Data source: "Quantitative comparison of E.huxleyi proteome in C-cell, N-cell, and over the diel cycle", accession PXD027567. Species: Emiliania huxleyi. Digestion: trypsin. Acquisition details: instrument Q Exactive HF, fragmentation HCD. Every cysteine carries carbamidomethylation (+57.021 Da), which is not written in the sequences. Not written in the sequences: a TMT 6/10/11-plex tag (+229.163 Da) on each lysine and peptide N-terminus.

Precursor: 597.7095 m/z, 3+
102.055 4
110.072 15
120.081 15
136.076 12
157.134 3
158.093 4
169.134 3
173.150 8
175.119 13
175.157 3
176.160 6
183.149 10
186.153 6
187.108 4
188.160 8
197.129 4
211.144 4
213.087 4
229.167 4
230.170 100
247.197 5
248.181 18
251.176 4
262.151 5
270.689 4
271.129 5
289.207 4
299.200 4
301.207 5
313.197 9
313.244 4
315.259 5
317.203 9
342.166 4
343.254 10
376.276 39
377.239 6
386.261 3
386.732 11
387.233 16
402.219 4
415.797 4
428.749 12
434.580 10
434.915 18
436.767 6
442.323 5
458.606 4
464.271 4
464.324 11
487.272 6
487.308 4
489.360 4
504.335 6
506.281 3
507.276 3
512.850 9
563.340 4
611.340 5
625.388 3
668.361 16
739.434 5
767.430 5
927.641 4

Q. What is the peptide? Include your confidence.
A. SFFGVPPPKK (99%)

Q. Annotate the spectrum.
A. 376.276 (y1) | 415.797 (y3^2+) | 927.641 (y4) | 464.324 (y4^2+) | 512.850 (y5^2+) | 317.203 (b1) | 464.271 (b2) | 611.340 (b3) | 668.361 (b4) | 767.430 (b5) | 504.335 (y5-NH3^2+) | 289.207 (a1) | 739.434 (a5) | 120.081 (imm(F)) | 230.170 (tag ion)

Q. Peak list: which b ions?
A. b1, b2, b3, b4 and b5.

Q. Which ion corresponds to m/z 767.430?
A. The peak at m/z 767.430 is b5: the first 5 residues (SFFGV), charge 1+.